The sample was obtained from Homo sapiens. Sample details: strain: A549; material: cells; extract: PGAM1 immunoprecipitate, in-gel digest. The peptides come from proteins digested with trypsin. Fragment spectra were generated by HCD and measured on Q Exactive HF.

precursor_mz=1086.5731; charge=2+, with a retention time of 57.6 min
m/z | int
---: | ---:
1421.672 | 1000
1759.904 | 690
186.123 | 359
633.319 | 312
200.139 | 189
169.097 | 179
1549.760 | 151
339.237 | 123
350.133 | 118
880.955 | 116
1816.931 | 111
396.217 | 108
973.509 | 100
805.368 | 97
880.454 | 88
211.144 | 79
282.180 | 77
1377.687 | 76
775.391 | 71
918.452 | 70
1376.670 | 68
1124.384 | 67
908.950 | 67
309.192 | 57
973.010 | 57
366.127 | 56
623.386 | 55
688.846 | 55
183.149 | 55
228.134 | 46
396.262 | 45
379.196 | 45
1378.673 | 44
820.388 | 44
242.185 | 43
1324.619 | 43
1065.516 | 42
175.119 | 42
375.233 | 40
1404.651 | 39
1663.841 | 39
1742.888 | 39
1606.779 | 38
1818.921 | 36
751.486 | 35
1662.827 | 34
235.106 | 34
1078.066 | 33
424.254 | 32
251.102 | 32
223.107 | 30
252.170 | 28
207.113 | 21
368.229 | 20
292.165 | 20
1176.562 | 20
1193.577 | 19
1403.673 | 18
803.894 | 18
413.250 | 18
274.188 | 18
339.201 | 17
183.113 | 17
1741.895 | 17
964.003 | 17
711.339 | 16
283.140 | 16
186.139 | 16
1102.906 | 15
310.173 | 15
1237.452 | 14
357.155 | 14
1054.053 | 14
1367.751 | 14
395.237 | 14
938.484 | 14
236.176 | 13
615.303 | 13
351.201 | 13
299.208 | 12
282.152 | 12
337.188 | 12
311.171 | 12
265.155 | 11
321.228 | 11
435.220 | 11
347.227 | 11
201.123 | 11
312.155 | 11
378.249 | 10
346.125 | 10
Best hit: NLK[+57.0215]PIKPMQFLGDEETVR
How sure: 90%
Error: -4.2 ppm; Intensity explained: 63%; Bonds covered: 13 of 17; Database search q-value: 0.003; Organism: Homo sapiens; Neutral mass: 2171.132 Da
Matched peaks:
175.119 → y1
183.113 → internal TV-H2O
183.149 → internal PI-CO
200.139 → a2
201.123 → internal TV
211.144 → internal PI
228.134 → b2
242.185 → internal IK
274.188 → y2
299.208 → internal LK[+57.0215]
339.237 → internal PIK
375.233 → y3
395.237 → b3-H2O
396.262 → internal LK[+57.0215]P
413.250 → b3
615.303 → y5-H2O
623.386 → b5
633.319 → y5
711.339 → y12++
751.486 → b6
775.391 → y13++
805.368 → y7
880.454 → y15++
880.955 → y15++ isotope
918.452 → y8
964.003 → y16-H2O++
973.010 → y16++
973.509 → y16++ isotope
1065.516 → y9
1078.066 → precursor-NH3++
1193.577 → y10
1324.619 → y11
1404.651 → y12-NH3
1421.672 → y12
1549.760 → y13
1741.895 → y15-H2O
1742.888 → y15-NH3
1759.904 → y15